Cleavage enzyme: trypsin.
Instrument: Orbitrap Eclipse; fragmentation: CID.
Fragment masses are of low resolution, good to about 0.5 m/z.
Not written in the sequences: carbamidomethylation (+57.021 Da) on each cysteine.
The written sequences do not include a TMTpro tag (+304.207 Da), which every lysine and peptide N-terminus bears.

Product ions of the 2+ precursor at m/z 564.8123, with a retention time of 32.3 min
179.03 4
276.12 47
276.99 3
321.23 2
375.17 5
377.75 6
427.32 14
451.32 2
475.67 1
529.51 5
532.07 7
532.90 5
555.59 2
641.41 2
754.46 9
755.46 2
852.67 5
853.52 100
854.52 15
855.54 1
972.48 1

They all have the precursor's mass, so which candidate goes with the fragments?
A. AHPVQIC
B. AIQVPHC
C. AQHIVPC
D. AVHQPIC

Candidate C. Ion types: b and y; matched: 2 for A, 2 for B, 9 for C and 2 for D.

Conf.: 98%
Annotation: 179.03 [y1], 276.12 [y2], 375.17 [y3], 427.32 [b5^2], 641.41 [b3], 754.46 [b4], 755.46 [b4+i], 853.52 [b5], 854.52 [b5+i]